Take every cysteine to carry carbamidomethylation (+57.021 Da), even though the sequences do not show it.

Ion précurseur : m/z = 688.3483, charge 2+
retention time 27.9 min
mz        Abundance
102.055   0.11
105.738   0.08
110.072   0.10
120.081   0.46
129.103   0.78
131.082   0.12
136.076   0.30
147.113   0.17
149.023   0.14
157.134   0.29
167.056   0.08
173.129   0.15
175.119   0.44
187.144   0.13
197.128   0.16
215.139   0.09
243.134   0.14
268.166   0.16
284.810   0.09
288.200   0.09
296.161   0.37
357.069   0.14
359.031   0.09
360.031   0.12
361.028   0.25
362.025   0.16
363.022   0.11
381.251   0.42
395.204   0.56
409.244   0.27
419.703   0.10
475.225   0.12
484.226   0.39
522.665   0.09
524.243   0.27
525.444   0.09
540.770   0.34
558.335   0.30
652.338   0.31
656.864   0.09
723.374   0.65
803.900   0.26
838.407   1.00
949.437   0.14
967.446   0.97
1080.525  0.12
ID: (pyro)-QLALEDAKEGYR
Probability: 99%
Chemical formula: C60H94N16O21 | Precursor mass error: +3.0 ppm | Bonds covered: 8 of 11 | Protein: La-related protein 1 (LARP1, Q6PKG0) | Protein positions: 937-948
Identified fragments:
102.055,imm E
136.076,imm Y
175.119,y1
197.128,a2
215.139,internal LE-CO
243.134,internal LE
268.166,a3
296.161,b3
381.251,a4
395.204,y3
409.244,b4
419.703,y7(2+)
475.225,y8-H2O(2+)
484.226,y8(2+)
524.243,y4
540.770,y9(2+)
652.338,y5
723.374,y6
838.407,y7
949.437,y8-H2O
967.446,y8
1080.525,y9

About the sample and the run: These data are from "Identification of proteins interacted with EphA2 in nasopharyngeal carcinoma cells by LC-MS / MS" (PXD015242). Source organism: Homo sapiens. Recorded for this sample: strain: 5-8F nasopharyngeal carcinoma cell line; material: cell lysate; health: nasopharyngeal carcinoma; extract: anti-EphA2 co-immunoprecipitate, SDS-PAGE in-gel tryptic digest. Peptides were generated by digestion with trypsin. Instrument used: Q Exactive. Fragmentation used: HCD.